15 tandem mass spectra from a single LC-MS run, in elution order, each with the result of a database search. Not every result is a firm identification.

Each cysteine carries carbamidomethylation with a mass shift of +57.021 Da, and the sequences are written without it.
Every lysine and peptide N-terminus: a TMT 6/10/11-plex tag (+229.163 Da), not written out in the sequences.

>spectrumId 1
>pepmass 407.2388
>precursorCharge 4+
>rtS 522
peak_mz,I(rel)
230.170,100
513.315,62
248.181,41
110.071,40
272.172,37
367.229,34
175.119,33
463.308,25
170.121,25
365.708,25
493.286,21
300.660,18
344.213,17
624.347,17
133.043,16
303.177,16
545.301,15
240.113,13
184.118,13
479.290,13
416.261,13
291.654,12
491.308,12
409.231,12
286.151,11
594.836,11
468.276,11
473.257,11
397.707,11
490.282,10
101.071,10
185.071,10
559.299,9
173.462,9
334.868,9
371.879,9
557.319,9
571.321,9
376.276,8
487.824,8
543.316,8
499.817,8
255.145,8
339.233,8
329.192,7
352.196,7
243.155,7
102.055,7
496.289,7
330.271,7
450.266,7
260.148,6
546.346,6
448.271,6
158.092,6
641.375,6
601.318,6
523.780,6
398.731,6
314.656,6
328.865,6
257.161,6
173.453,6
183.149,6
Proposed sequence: HTCKQPIQR
Match probability: 0.99
Mods: only the fixed ones
Mass error: +1.5 ppm
Bond coverage: 8 of 8
Assignments: 101.071 [immonium Q] | 110.071 [immonium H] | 133.043 [immonium C(cam)] | 158.092 [y1-NH3] | 175.119 [y1] | 184.118 [b1++] | 230.170 [cleaved tag] | 257.161 [y4++] | 286.151 [y2-NH3] | 303.177 [y2] | 314.656 [b3++] | 329.192 [b4+++] | 339.233 [a1] | 367.229 [b1] | 371.879 [b5+++] | 416.261 [y3] | 450.266 [b2-H2O] | 468.276 [b2] | 491.308 [y6-NH3++] | 493.286 [b4++] | 496.289 [y4-NH3] | 499.817 [y6++] | 513.315 [y4] | 557.319 [b5++] | 571.321 [y7-NH3++] | 624.347 [y5-NH3] | 641.375 [y5]

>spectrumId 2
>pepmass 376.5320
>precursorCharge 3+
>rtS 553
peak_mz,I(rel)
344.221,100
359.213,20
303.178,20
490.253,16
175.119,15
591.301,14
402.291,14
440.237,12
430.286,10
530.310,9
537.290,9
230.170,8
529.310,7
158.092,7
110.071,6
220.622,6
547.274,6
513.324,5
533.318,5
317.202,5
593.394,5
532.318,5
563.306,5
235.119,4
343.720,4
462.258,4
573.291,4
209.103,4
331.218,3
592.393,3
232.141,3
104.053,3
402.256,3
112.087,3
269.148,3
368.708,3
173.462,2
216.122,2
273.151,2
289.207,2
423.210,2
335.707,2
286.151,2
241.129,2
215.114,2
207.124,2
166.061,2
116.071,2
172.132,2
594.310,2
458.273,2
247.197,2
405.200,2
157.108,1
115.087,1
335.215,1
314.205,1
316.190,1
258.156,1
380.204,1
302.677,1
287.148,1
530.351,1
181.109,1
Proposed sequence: EMTPHAGR
Match probability: 0.99
Mods: only the fixed ones
Mass error: -1.3 ppm
Bond coverage: 7 of 7
Assignments: 104.053 [immonium M] | 110.071 [immonium H] | 112.087 [immonium R-NH3] | 157.108 [y1-H2O] | 158.092 [y1-NH3] | 175.119 [y1] | 215.114 [y2-NH3] | 220.622 [y4++] | 230.170 [cleaved tag] | 232.141 [y2] | 269.148 [y5++] | 286.151 [y3-NH3] | 303.178 [y3] | 331.218 [a1] | 359.213 [b1] | 423.210 [y4-NH3] | 440.237 [y4] | 462.258 [a2] | 490.253 [b2] | 537.290 [y5] | 563.306 [a3] | 573.291 [b3-H2O] | 591.301 [b3]

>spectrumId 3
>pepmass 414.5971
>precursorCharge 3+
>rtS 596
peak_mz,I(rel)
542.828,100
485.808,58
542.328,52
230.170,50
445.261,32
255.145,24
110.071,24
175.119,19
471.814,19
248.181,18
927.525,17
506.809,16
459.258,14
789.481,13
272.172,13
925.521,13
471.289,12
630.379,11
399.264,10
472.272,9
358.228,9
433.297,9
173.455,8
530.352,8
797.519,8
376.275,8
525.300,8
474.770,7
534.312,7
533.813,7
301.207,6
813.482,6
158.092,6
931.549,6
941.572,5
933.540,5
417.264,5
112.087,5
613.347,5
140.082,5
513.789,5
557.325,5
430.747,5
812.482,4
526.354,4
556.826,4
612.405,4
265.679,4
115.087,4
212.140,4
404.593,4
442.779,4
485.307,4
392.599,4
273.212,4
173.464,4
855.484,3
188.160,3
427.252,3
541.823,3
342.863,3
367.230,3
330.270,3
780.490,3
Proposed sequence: AGSPAKPR
Match probability: 0.99
Mods: only the fixed ones
Mass error: +3.0 ppm
Bond coverage: 6 of 7
Assignments: 112.087 [immonium R-NH3] | 158.092 [y1-NH3] | 175.119 [y1] | 230.170 [cleaved tag] | 255.145 [y2-NH3] | 272.172 [y2] | 273.212 [a1] | 301.207 [b1] | 358.228 [b2] | 399.264 [y5++] | 417.264 [a3] | 427.252 [b3-H2O] | 442.779 [y6++] | 445.261 [b3] | 471.289 [y7++] | 485.808 [b6++] | 526.354 [int PAK] | 612.405 [y3-NH3] | 613.347 [b5] | 780.490 [y5-NH3] | 797.519 [y5] | 941.572 [y7]

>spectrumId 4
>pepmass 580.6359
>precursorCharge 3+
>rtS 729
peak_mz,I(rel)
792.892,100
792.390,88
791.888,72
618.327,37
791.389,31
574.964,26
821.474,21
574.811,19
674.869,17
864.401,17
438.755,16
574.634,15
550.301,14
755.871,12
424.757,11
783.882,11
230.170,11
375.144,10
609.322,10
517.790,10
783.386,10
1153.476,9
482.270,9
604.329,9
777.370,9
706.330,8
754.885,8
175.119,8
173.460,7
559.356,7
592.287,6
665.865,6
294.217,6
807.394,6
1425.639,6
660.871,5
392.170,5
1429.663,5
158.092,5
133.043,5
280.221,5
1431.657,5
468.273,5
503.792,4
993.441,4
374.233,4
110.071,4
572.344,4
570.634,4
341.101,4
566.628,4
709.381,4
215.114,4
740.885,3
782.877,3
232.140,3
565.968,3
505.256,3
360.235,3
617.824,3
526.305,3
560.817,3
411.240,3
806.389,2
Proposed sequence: KCESANSICGR
Match probability: 0.99
Mods: only the fixed ones
Mass error: -0.1 ppm
Bond coverage: 10 of 10
Assignments: 133.043 [immonium C(cam)] | 158.092 [y1-NH3] | 175.119 [y1] | 215.114 [y2-NH3] | 230.170 [cleaved tag] | 232.140 [y2] | 294.217 [b1++] | 374.233 [b2++] | 375.144 [y3-NH3] | 392.170 [y3] | 438.755 [b3++] | 482.270 [b4++] | 505.256 [y4] | 517.790 [b5++] | 574.634 [p-H2O+++] | 574.811 [b6++] | 574.964 [p-NH3+++] | 592.287 [y5] | 609.322 [b7-H2O++] | 618.327 [b7++] | 665.865 [b8-H2O++] | 674.869 [b8++] | 706.330 [y6] | 754.885 [b9++] | 777.370 [y7] | 864.401 [y8] | 993.441 [y9] | 1153.476 [y10]

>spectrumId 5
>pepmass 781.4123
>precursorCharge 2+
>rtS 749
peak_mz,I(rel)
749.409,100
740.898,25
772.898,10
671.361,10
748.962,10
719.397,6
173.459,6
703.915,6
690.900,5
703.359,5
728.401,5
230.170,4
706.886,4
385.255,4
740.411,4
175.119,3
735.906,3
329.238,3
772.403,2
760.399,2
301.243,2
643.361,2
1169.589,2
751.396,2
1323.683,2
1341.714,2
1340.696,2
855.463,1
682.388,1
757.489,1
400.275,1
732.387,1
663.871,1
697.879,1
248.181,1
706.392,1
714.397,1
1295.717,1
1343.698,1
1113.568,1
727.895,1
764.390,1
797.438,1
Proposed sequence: VANEAM(ox)CRPIR
Match probability: 0.90
Mods: oxidation on M6
Mass error: +2.1 ppm
Bond coverage: 6 of 10
Assignments: 175.119 [y1] | 230.170 [cleaved tag] | 301.243 [a1] | 329.238 [b1] | 385.255 [y3] | 400.275 [b2] | 643.361 [b4] | 714.397 [b5] | 749.409 [p-CH4SO++] | 772.403 [p-H2O++] | 772.898 [p-NH3++] | 797.438 [b6-CH4SO] | 855.463 [y7-CH4SO] | 1113.568 [b8-CH4SO] | 1169.589 [y10-CH4SO]

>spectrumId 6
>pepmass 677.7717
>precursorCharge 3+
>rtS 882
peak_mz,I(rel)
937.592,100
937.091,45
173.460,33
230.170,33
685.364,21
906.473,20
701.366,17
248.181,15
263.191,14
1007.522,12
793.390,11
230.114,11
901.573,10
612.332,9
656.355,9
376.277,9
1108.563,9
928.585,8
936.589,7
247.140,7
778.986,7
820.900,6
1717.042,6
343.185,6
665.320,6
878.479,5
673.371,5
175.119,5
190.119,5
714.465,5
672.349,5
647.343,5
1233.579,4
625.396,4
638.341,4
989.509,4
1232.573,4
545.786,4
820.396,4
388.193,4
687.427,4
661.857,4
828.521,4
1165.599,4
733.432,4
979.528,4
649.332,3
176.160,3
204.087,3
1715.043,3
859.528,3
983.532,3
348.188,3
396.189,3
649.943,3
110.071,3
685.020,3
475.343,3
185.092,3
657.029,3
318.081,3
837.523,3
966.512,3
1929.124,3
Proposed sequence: AKSPVKEEVK
Match probability: 0.90
Mods: only the fixed ones
Mass error: +1.1 ppm
Bond coverage: 5 of 9
Assignments: 230.170 [cleaved tag] | 376.277 [y1] | 475.343 [y2] | 649.943 [b6++] | 687.427 [y8++] | 714.465 [b7++] | 733.432 [y4] | 778.986 [b8++] | 828.521 [b9++]

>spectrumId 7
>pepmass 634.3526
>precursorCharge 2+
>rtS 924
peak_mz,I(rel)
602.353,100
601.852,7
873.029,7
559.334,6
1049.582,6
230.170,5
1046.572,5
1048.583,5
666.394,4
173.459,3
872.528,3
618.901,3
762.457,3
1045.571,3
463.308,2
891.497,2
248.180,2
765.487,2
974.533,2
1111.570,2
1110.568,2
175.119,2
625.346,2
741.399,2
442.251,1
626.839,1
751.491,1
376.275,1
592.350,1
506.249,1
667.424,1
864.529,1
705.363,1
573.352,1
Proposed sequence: M(ox)EGLESK
Match probability: 0.85
Mods: oxidation on M1
Mass error: +0.9 ppm
Bond coverage: 5 of 6
Assignments: 230.170 [cleaved tag] | 376.275 [y1] | 442.251 [b2-CH4SO] | 463.308 [y2] | 506.249 [b2] | 592.350 [y3] | 602.353 [p-CH4SO++] | 625.346 [p-H2O++] | 741.399 [b5-CH4SO] | 762.457 [y5] | 891.497 [y6]

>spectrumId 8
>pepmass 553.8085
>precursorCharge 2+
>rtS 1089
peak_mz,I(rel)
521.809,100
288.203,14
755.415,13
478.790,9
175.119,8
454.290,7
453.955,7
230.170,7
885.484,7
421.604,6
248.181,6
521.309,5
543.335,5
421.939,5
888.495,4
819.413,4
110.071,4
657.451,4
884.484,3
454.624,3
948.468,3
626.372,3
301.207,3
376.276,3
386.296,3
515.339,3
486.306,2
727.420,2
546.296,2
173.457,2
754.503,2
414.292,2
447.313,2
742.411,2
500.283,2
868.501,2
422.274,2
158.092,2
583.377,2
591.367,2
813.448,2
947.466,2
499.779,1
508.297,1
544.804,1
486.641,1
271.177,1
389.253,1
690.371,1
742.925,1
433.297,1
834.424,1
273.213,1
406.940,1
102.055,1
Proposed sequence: AIEM(ox)ELR
Match probability: 0.99
Mods: oxidation on M4
Mass error: +1.8 ppm
Bond coverage: 6 of 6
Assignments: 102.055 [immonium E] | 158.092 [y1-NH3] | 175.119 [y1] | 230.170 [cleaved tag] | 271.177 [y2-NH3] | 273.213 [a1] | 288.203 [y2] | 301.207 [b1] | 386.296 [a2] | 414.292 [b2] | 500.283 [y4-CH4SO] | 515.339 [a3] | 521.809 [p-CH4SO++] | 543.335 [b3] | 544.804 [p-H2O++] | 626.372 [b4-CH4SO] | 690.371 [b4] | 742.411 [y6-CH4SO] | 755.415 [b5-CH4SO] | 819.413 [b5] | 868.501 [b6-CH4SO]

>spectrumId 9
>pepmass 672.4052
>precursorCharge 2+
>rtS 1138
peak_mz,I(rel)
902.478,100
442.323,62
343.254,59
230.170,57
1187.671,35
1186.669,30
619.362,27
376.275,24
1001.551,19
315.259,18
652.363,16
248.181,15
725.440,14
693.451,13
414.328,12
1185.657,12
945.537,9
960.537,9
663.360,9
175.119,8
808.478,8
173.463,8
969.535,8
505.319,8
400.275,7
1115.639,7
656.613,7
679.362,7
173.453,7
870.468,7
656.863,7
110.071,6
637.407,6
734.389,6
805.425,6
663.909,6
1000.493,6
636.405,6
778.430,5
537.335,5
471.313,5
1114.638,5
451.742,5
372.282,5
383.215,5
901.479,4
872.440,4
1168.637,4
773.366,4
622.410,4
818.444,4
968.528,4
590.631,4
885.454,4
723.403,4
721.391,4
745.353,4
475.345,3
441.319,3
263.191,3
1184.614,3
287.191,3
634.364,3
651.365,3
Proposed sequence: LVPADNEK
Match probability: 0.90
Mods: only the fixed ones
Mass error: +7.2 ppm
Bond coverage: 7 of 7
Assignments: 230.170 [cleaved tag] | 315.259 [a1] | 343.254 [b1] | 376.275 [y1] | 414.328 [a2] | 442.323 [b2] | 451.742 [y6++] | 505.319 [y2] | 619.362 [y3] | 725.440 [b5] | 734.389 [y4] | 805.425 [y5] | 885.454 [y6-NH3] | 902.478 [y6] | 968.528 [b7] | 1001.551 [y7]

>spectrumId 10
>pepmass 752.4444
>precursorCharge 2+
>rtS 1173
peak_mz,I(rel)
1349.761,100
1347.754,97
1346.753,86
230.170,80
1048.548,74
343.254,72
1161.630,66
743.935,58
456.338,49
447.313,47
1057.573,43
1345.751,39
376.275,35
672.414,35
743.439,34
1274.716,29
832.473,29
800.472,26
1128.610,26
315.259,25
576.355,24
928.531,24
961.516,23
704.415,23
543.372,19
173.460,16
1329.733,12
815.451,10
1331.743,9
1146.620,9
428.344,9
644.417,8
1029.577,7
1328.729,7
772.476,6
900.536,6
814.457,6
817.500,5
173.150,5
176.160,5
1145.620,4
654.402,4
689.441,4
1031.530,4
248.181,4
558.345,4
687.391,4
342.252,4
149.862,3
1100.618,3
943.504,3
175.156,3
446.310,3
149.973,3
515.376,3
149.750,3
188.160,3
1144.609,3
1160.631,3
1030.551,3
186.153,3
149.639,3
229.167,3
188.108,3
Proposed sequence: LLSEQQEAK
Match probability: 0.99
Mods: only the fixed ones
Mass error: +2.2 ppm
Bond coverage: 8 of 8
Assignments: 230.170 [cleaved tag] | 315.259 [a1] | 343.254 [b1] | 376.275 [y1] | 428.344 [a2] | 447.313 [y2] | 456.338 [b2] | 515.376 [a3] | 543.372 [b3] | 558.345 [y3-H2O] | 576.355 [y3] | 644.417 [a4] | 654.402 [b4-H2O] | 672.414 [b4] | 687.391 [y4-NH3] | 704.415 [y4] | 743.439 [p-H2O++] | 743.935 [p-NH3++] | 772.476 [a5] | 800.472 [b5] | 814.457 [y5-H2O] | 815.451 [y5-NH3] | 832.473 [y5] | 900.536 [a6] | 928.531 [b6] | 943.504 [y6-H2O] | 961.516 [y6] | 1029.577 [a7] | 1031.530 [y7-NH3] | 1048.548 [y7] | 1057.573 [b7] | 1100.618 [a8] | 1128.610 [b8] | 1144.609 [y8-NH3] | 1161.630 [y8]

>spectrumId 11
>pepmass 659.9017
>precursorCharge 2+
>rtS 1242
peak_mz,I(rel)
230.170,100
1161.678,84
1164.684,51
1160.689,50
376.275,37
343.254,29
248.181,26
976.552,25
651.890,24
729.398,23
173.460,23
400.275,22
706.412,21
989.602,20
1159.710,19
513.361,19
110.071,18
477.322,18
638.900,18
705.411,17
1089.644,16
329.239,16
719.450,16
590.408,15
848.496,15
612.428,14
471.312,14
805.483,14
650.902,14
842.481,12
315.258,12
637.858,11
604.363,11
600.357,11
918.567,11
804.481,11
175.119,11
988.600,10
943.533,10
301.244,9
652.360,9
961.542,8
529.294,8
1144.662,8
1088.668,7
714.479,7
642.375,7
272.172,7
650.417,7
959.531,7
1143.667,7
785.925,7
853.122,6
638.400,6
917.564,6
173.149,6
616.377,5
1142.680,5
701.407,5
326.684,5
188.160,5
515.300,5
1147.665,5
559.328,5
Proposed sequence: LQEEITK
Match probability: 0.95
Mods: only the fixed ones
Mass error: -1.6 ppm
Bond coverage: 6 of 6
Assignments: 230.170 [cleaved tag] | 315.258 [a1] | 343.254 [b1] | 376.275 [y1] | 471.312 [b2] | 477.322 [y2] | 590.408 [y3] | 600.357 [b3] | 650.902 [p-H2O++] | 701.407 [a4] | 719.450 [y4] | 729.398 [b4] | 842.481 [b5] | 848.496 [y5] | 943.533 [b6] | 959.531 [y6-NH3] | 976.552 [y6]

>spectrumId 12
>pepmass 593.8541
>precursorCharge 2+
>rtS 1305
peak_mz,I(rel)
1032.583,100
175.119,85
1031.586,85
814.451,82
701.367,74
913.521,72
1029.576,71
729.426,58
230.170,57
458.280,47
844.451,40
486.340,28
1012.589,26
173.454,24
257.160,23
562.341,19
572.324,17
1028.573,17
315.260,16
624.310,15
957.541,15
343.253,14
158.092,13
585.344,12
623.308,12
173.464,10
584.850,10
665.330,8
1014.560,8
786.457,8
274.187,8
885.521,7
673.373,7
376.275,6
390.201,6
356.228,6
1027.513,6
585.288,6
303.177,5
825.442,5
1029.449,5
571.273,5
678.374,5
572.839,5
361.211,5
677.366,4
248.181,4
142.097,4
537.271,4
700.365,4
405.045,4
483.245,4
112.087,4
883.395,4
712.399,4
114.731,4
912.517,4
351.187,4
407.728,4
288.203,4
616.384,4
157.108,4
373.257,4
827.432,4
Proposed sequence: IDNELVVR
Match probability: 0.99
Mods: only the fixed ones
Mass error: +1.4 ppm
Bond coverage: 7 of 7
Assignments: 112.087 [immonium R-NH3] | 157.108 [y1-H2O] | 158.092 [y1-NH3] | 175.119 [y1] | 230.170 [cleaved tag] | 257.160 [y2-NH3] | 274.187 [y2] | 315.260 [a1] | 343.253 [b1] | 356.228 [y3-NH3] | 373.257 [y3] | 458.280 [b2] | 486.340 [y4] | 572.324 [b3] | 584.850 [p-H2O++] | 585.344 [p-NH3++] | 673.373 [a4] | 701.367 [b4] | 712.399 [y6-NH3] | 729.426 [y6] | 786.457 [a5] | 814.451 [b5] | 827.432 [y7-NH3] | 844.451 [y7] | 885.521 [a6] | 913.521 [b6] | 1012.589 [b7]

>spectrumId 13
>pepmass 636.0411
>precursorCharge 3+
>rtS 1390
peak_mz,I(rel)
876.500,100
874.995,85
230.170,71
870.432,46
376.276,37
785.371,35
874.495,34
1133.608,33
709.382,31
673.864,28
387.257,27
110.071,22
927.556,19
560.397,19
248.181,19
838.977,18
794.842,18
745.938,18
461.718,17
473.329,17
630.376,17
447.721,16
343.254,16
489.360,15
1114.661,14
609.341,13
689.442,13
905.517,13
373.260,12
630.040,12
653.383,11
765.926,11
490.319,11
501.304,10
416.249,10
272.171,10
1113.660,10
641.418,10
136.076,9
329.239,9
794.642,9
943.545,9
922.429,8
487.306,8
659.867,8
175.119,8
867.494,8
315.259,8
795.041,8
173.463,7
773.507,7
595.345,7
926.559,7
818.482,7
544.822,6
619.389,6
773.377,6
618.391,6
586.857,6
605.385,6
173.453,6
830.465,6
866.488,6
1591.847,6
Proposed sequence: WKPMSEEAIK
Match probability: 0.99
Mods: only the fixed ones
Mass error: +0.6 ppm
Bond coverage: 8 of 9
Assignments: 230.170 [cleaved tag] | 376.276 [y1] | 387.257 [b2++] | 416.249 [b1] | 489.360 [y2] | 501.304 [b4++] | 544.822 [b5++] | 560.397 [y3] | 609.341 [b6++] | 630.040 [p-H2O+++] | 630.376 [p-H2O+++ 13C] | 673.864 [b7++] | 689.442 [y4] | 709.382 [b8++] | 745.938 [y9++] | 765.926 [b9++] | 773.507 [b2] | 818.482 [y5] | 905.517 [y6] | 1133.608 [y8]

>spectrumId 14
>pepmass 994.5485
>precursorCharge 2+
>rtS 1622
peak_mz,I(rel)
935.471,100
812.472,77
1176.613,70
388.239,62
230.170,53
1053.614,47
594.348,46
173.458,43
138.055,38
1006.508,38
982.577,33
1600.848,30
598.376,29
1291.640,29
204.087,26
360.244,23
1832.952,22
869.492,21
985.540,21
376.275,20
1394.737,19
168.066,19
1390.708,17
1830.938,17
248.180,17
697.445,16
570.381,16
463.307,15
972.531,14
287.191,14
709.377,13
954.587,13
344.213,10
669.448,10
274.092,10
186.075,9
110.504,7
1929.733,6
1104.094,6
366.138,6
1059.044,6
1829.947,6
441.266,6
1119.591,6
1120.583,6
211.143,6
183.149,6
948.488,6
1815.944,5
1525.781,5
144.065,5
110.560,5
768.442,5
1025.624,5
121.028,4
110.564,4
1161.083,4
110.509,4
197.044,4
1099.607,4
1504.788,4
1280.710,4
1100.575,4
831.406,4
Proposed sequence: GTPIVDGLAPEDMSK
Match probability: 0.99
Mods: only the fixed ones
Mass error: +6.2 ppm
Bond coverage: 12 of 14
Assignments: 183.149 [int PI-CO] | 211.143 [int PI] | 230.170 [cleaved tag] | 287.191 [b1] | 360.244 [a2] | 376.275 [y1] | 388.239 [b2] | 463.307 [y2] | 570.381 [a4] | 594.348 [y3] | 598.376 [b4] | 669.448 [a5] | 697.445 [b5] | 709.377 [y4] | 812.472 [b6] | 869.492 [b7] | 935.471 [y6] | 954.587 [a8] | 982.577 [b8] | 985.540 [p-H2O++] | 1006.508 [y7] | 1025.624 [a9] | 1053.614 [b9] | 1119.591 [y8] | 1176.613 [y9] | 1291.640 [y10] | 1390.708 [y11] | 1394.737 [b12] | 1525.781 [b13] | 1600.848 [y13]

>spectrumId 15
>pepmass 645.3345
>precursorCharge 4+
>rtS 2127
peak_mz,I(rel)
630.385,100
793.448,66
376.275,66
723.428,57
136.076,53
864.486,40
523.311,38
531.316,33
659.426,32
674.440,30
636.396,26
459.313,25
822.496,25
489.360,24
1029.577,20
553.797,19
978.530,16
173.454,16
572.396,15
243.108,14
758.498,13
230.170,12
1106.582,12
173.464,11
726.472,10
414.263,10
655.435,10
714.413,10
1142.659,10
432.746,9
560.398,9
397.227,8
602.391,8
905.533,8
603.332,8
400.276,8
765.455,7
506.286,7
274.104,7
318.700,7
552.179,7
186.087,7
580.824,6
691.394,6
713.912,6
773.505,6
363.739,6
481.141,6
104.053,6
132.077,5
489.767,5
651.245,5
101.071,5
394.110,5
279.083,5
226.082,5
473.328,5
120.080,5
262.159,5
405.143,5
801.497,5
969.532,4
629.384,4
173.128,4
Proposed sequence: GLMVYANQVASDMM(ox)VSLM(ox)K
Match probability: 0.80
Other possibilities: GLMVYANQVASDM(ox)MVSLM(ox)K, 0.15
Assignments, taking the likeliest candidate: 101.071 [immonium Q] | 104.053 [immonium M] | 136.076 [immonium Y] | 186.087 [int AN] | 230.170 [cleaved tag] | 243.108 [int NQ] | 262.159 [y2++] | 274.104 [int ASD] | 279.083 [int MM(ox)] | 318.700 [y3++] | 376.275 [y1] | 394.110 [int DMM(ox)] | 400.276 [b2] | 405.143 [int ASDM] | 459.313 [y2-CH4SO] | 481.141 [int SDMM(ox)] | 506.286 [y2-NH3] | 523.311 [y2] | 531.316 [b3] | 572.396 [y3-CH4SO] | 602.391 [a4] | 630.385 [b4] | 636.396 [y3] | 659.426 [y4-CH4SO] | 723.428 [y4] | 758.498 [y5-CH4SO] | 765.455 [a5] | 793.448 [b5] | 822.496 [y5] | 864.486 [b6] | 905.533 [y6-CH4SO] | 969.532 [y6] | 978.530 [b7] | 1106.582 [b8]

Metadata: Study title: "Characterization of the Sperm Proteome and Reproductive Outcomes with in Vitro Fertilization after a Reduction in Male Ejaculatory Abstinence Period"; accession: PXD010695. The sample was sourced from Homo sapiens. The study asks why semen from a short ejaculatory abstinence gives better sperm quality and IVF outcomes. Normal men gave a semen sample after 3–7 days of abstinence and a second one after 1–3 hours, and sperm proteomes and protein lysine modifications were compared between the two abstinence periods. Sample conditions: material: sperm from semen; clinical group: normal. Proteolysis: trypsin. Acquired on Orbitrap Fusion with HCD.